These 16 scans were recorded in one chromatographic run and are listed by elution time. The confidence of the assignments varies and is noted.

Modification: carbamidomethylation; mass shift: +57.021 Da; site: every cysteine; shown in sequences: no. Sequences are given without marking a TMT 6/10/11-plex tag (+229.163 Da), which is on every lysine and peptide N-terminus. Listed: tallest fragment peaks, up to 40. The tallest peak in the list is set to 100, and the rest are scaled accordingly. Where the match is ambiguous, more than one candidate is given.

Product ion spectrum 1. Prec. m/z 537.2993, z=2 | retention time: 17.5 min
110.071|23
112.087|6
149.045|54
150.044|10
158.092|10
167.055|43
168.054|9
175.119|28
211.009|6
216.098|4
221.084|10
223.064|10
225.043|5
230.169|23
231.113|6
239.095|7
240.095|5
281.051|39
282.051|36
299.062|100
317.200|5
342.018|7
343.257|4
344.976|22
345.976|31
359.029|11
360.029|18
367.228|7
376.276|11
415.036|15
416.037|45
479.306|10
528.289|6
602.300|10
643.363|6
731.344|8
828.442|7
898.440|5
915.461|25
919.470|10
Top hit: IEGNQGAR
ID confidence: 90%
Fragment ions: y1 = 175.119, y6 = 602.300, y7 = 731.344, b1 = 343.257, b4 = 643.363, b6 = 828.442, y1-NH3 = 158.092, p-H2O^2 = 528.289, Imm-R-NH3 = 112.087, cleaved tag = 230.169

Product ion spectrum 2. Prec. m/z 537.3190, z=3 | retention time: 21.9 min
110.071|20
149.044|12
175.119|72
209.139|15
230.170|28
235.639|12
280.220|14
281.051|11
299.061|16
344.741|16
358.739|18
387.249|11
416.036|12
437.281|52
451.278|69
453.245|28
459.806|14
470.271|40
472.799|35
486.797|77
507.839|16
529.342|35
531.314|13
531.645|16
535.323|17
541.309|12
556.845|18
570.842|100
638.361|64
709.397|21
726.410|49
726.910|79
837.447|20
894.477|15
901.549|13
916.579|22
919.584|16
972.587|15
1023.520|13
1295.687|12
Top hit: KEGQAPAPPTR
ID confidence: 99%
Fragment ions: y1 = 175.119, y4 = 470.271, y4^2 = 235.639, y5 = 541.309, y6 = 638.361, y7 = 709.397, y9 = 894.477, y10 = 1023.520, b2^2 = 358.739, b3^2 = 387.249, b4 = 901.549, b4^2 = 451.278, b5 = 972.587, b5^2 = 486.797, b6^2 = 535.323, b7^2 = 570.842, y4-NH3 = 453.245, p-H2O^3 = 531.314, p-NH3^3 = 531.645, cleaved tag = 230.170

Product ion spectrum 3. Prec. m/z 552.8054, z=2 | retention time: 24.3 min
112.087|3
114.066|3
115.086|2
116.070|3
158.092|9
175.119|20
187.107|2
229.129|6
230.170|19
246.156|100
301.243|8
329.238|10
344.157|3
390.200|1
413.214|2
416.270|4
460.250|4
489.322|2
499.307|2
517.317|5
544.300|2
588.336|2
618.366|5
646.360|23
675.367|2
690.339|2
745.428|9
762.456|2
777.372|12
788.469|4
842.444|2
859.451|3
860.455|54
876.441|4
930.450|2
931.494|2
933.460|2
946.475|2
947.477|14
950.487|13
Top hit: CVVSPTGR
ID confidence: 90%
Fragment ions: y1 = 175.119, b1 = 390.200, b3 = 588.336, b4 = 675.367, y1-NH3 = 158.092, y4-NH3 = 413.214, p-NH3^2 = 544.300, Imm-R-NH3 = 112.087, cleaved tag = 230.170

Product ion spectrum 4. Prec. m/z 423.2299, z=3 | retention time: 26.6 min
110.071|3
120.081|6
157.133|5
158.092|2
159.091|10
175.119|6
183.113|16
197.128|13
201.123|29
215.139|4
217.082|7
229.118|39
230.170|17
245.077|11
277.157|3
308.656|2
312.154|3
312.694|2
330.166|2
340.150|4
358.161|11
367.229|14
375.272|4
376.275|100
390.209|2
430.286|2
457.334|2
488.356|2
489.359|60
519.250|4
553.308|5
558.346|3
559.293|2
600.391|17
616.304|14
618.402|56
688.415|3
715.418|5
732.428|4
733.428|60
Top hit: HWVPEQSR
ID confidence: 90%
Fragment ions: y1 = 175.119, y3 = 390.209, y4 = 519.250, y5 = 616.304, y5^2 = 308.656, b1 = 367.229, b2 = 553.308, b2^2 = 277.157, y1-NH3 = 158.092, Imm-H = 110.071, Imm-W = 159.091, cleaved tag = 230.170

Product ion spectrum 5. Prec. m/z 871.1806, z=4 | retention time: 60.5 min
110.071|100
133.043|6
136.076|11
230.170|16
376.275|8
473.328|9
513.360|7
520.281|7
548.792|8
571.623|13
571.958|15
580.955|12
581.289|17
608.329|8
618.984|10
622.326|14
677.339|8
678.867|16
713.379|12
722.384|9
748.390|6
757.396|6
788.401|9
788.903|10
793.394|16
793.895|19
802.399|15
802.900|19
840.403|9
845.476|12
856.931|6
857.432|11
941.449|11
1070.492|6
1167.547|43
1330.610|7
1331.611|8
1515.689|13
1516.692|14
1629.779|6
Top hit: VALMGGSHGGFLSCHLIGQYPETYSACIAR
ID confidence: 99%
Fragment ions: y6 = 677.339, y7 = 840.403, y8 = 941.449, y9 = 1070.492, y10 = 1167.547, y11 = 1330.610, y13 = 1515.689, b3 = 513.360, b7 = 845.476, b9^2 = 520.281, b10^2 = 548.792, b11^2 = 622.326, b12^2 = 678.867, b13^2 = 722.384, b14^2 = 802.399, b15^3 = 580.955, b13-H2O^2 = 713.379, b14-H2O^2 = 793.394, Imm-H = 110.071, Imm-C(cam) = 133.043, Imm-Y = 136.076, cleaved tag = 230.170, b15^3 13C = 581.289, b14-H2O^2 13C = 793.895, b14^2 13C = 802.900, y11 13C = 1331.611, y13 13C = 1516.692

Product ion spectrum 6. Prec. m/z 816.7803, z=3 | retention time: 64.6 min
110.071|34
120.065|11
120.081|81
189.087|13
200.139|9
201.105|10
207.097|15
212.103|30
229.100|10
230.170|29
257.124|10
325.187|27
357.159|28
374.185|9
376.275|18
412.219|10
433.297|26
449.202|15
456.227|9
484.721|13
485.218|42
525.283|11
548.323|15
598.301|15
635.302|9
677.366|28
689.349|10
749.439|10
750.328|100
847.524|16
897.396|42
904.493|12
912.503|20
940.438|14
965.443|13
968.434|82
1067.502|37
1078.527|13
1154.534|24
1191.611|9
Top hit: VYGTVYHMIHGNPFNLK
ID confidence: 90%
Fragment ions: y1 = 376.275, y5 = 847.524, b5 = 749.439, b6 = 912.503, b7^2 = 525.283, Imm-H = 110.071, Imm-F = 120.081, cleaved tag = 230.170

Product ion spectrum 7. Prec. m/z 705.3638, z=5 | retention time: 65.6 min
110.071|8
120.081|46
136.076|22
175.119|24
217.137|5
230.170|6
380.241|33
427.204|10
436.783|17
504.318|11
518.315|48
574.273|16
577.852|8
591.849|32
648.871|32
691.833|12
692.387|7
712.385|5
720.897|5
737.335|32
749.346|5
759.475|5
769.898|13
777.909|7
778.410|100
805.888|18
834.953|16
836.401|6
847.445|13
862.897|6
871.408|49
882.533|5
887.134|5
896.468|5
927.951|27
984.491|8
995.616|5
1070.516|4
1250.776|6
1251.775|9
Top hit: KGDIYFNSGDLLMIDRENFVYFHDR
ID confidence: 99%
Fragment ions: y1 = 175.119, y3 = 427.204, y4 = 574.273, y5 = 737.335, y6 = 836.401, y10^2 = 691.833, y11^2 = 749.346, y12^2 = 805.888, y13^2 = 871.408, y14^2 = 927.951, y15^2 = 984.491, y17^2 = 1070.516, b3 = 759.475, b3^2 = 380.241, b4^2 = 436.783, b5^2 = 518.315, b6^2 = 591.849, b7^2 = 648.871, b8^2 = 692.387, b9^2 = 720.897, b10^2 = 778.410, b11^2 = 834.953, b18^3 = 847.445, b19^3 = 896.468, y13-NH3^2 = 862.897, b9-NH3^2 = 712.385, b10-NH3^2 = 769.898, Imm-H = 110.071, Imm-F = 120.081, Imm-Y = 136.076, cleaved tag = 230.170

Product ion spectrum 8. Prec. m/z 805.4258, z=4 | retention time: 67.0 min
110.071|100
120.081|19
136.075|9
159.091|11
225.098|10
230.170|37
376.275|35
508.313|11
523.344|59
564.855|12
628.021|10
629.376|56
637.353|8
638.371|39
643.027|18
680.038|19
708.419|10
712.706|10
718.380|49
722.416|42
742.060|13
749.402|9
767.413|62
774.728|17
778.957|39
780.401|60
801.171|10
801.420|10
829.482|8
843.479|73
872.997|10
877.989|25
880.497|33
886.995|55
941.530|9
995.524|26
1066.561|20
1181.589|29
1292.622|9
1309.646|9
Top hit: AVEEKIEWLESHQDADIEDFK
ID confidence: 99%
Fragment ions: y1 = 376.275, y2 = 523.344, y3 = 638.371, y4 = 767.413, y5 = 880.497, y6 = 995.524, y7 = 1066.561, y8 = 1181.589, y9 = 1309.646, b5^2 = 508.313, b6^2 = 564.855, b7^2 = 629.376, b8^2 = 722.416, b9^2 = 778.957, b10^2 = 843.479, b11^2 = 886.995, b12^3 = 637.353, b13^3 = 680.038, b14^3 = 718.380, b15^3 = 742.060, b16^3 = 780.401, y4-H2O = 749.402, y9-NH3 = 1292.622, b11-H2O^2 = 877.989, p-NH3^4 = 801.171, int(SH) = 225.098, Imm-H = 110.071, Imm-F = 120.081, Imm-W = 159.091, cleaved tag = 230.170, p-NH3^4 13C = 801.420

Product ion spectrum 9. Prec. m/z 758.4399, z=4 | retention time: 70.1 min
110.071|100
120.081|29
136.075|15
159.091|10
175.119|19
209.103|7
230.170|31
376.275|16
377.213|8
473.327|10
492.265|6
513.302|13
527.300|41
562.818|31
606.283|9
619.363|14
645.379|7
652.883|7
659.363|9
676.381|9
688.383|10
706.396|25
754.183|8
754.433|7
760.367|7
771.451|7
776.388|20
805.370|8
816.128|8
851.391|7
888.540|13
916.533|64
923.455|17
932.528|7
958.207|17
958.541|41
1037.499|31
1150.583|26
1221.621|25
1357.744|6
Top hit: FDVQLKDLEKWQNNLLPSR
ID confidence: 90%
Fragment ions: y1 = 175.119, y15^3 = 771.451, b2 = 492.265, b7^2 = 652.883, b14^3 = 816.128, p-NH3^4 = 754.183, Imm-F = 120.081, Imm-W = 159.091, cleaved tag = 230.170, p-NH3^4 13C = 754.433
Likely also present: ELFSPLHALNFGIGGDTTR, 3+, precursor 758.74. Ions: y3 = 377.213, y6 = 606.283, b3 = 619.363, b4 = 706.396, y8 = 776.388, b6 = 916.533, y9 = 923.455, y10 = 1037.499, y11 = 1150.583, y12 = 1221.621

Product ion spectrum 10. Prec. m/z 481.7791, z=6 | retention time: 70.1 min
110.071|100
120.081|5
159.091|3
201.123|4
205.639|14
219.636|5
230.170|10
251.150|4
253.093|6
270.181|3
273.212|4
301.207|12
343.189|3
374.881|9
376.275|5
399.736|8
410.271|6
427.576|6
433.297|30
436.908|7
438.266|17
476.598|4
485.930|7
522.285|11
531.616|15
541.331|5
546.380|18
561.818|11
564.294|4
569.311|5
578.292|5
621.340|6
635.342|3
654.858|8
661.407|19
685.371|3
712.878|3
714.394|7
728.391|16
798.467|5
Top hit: AHPDKDWFHLVGLLHDLGK
ID confidence: 99%
Fragment ions: y1 = 376.275, y2 = 433.297, y3 = 546.380, y4 = 661.407, y5 = 798.467, y5^2 = 399.736, y8^2 = 541.331, b1 = 301.207, b2 = 438.266, b2^2 = 219.636, b6^2 = 561.818, b6^3 = 374.881, b7^2 = 654.858, b7^3 = 436.908, b8^2 = 728.391, b8^3 = 485.930, b9^3 = 531.616, b10^3 = 569.311, b12^3 = 621.340, a1 = 273.212, a2 = 410.271, int(HL) = 251.150, int(HD) = 253.093, int(LVG) = 270.181, int(PDKD) = 685.371, Imm-H = 110.071, Imm-F = 120.081, Imm-W = 159.091, cleaved tag = 230.170

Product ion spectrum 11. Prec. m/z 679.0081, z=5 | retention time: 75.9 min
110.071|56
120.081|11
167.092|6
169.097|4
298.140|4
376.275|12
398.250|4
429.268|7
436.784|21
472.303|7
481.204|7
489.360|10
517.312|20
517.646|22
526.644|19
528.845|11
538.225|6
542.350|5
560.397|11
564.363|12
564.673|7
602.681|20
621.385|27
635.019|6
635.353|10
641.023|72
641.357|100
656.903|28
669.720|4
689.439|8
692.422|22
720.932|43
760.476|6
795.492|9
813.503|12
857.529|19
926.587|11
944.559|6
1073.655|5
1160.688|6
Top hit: GHEVVVVVPEVSWQLTKPLNFVVK
ID confidence: 60%
Fragment ions: y1 = 376.275, Imm-H = 110.071, Imm-F = 120.081

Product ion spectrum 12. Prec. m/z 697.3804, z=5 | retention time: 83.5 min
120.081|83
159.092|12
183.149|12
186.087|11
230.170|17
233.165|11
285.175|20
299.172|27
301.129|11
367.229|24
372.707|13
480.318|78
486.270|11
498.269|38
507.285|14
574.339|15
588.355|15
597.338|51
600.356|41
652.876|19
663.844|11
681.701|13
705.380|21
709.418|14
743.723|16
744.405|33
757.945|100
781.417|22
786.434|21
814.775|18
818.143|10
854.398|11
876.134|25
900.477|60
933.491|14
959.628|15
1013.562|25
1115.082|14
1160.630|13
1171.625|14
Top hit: HMVFLGGAVLADIMKDKDNFWMTR
ID confidence: 90%
Fragment ions: y6 = 854.398, y8^2 = 663.844, y12^3 = 681.701, y14^2 = 1115.082, y14^3 = 743.723, y15^2 = 1171.625, y15^3 = 781.417, y19^3 = 876.134, b1 = 367.229, b2 = 498.269, b3 = 597.338, b3^2 = 299.172, b4 = 744.405, b4^2 = 372.707, b7^2 = 486.270, int(GGA) = 186.087, Imm-F = 120.081, Imm-W = 159.092, cleaved tag = 230.170
Likely also present: AEGLWNLFLPLETDPEKK, 4+, precursor 697.65. Ions: b4 = 600.356, b5 = 786.434, b6 = 900.477, y4 = 959.628, b7 = 1013.562, b8 = 1160.630

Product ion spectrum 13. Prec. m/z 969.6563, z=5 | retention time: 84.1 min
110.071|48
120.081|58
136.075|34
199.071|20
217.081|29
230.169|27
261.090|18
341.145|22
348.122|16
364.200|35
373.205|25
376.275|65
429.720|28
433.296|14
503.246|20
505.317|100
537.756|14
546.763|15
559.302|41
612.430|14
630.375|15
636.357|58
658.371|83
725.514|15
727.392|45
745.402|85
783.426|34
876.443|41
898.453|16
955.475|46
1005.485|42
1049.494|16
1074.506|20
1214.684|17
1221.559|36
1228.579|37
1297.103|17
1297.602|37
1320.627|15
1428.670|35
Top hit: SQNVSMESEVYDTPENIVHGSGSQLFDHVAECLGDFMEK
ID confidence: 90%
Fragment ions: y1 = 376.275, y2 = 505.317, y3 = 636.357, y4 = 783.426, y5 = 898.453, y6 = 955.475, y8 = 1228.579, y10 = 1428.670, y21^2 = 1297.103, b3 = 559.302, b4 = 658.371, b5 = 745.402, b6 = 876.443, b7 = 1005.485, b9 = 1221.559, b10 = 1320.627, b5-H2O = 727.392, b8-H2O = 1074.506, a4 = 630.375, int(ES-H2O) = 199.071, int(ES) = 217.081, int(ME) = 261.090, int(PEN) = 341.145, int(SME) = 348.122, Imm-H = 110.071, Imm-F = 120.081, Imm-Y = 136.075, cleaved tag = 230.169, y21^2 13C = 1297.602

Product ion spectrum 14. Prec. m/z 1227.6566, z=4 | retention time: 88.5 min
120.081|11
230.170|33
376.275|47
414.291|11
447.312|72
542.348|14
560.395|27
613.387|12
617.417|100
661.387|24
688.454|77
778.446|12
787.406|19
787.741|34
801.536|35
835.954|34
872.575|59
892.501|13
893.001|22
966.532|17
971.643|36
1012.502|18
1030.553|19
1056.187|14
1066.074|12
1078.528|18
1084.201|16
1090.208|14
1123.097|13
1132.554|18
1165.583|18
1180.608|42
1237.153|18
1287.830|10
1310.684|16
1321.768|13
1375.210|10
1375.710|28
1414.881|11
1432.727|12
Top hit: AIQAYGMKPHDIFEANDLFENGNMTQVQTTLVALAGLAK
ID confidence: 99%
Fragment ions: y1 = 376.275, y2 = 447.312, y3 = 560.395, y4 = 617.417, y5 = 688.454, y6 = 801.536, y7 = 872.575, y8 = 971.643, y12 = 1414.881, b2 = 414.291, b3 = 542.348, b4 = 613.387, b8 = 1321.768, b8^2 = 661.387, b10^2 = 778.446, b11^2 = 835.954, b12^2 = 892.501, b14^2 = 1030.553, b15^2 = 1066.074, b16^2 = 1123.097, b17^2 = 1180.608, b17^3 = 787.406, b18^2 = 1237.153, b19^2 = 1310.684, b20^2 = 1375.210, Imm-F = 120.081, cleaved tag = 230.170, b17^3 13C = 787.741, b12^2 13C = 893.001, b20^2 13C = 1375.710

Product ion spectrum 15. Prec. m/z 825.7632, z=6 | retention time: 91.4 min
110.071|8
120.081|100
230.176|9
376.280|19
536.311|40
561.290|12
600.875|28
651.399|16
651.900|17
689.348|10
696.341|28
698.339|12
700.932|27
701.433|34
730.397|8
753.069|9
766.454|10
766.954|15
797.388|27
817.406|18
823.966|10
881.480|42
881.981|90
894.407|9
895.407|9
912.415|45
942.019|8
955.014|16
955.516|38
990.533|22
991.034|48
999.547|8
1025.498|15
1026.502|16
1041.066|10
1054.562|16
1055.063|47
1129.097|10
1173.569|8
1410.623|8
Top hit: AEMQQILQGLDKVAEEWAQGTFKLHPNDEDIHTANER
ID confidence: 60%
Fragment ions: y12 = 1410.623, b3 = 561.290, b4 = 689.348, b5 = 817.406, Imm-H = 110.071, Imm-F = 120.081

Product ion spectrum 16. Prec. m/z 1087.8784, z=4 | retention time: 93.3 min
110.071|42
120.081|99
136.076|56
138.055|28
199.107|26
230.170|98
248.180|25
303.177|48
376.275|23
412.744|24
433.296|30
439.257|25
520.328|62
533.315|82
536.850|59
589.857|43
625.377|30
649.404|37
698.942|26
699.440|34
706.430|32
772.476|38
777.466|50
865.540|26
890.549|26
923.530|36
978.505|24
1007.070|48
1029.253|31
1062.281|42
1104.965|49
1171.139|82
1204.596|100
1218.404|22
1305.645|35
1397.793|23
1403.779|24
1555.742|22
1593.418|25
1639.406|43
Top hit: AGLMLKPQVFPLTVTNRPVMDVAFVQFLASVSGK
ID confidence: 90%
Fragment ions: y1 = 376.275, y2 = 433.296, y3 = 520.328, y5 = 706.430, y6 = 777.466, y7 = 890.549, b6^2 = 536.850, b8^2 = 649.404, b9^2 = 698.942, b10^2 = 772.476, int(MLKP) = 699.440, Imm-F = 120.081, cleaved tag = 230.170

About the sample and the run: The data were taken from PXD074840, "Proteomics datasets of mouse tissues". The material is from Mus musculus. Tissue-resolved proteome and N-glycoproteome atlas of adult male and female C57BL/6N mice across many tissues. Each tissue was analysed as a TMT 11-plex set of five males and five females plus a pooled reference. Sample conditions: strain: C57BL/6N; sex: male and female mixed in TMT set. Protease: trypsin. Acquired on Orbitrap Exploris 240 with HCD.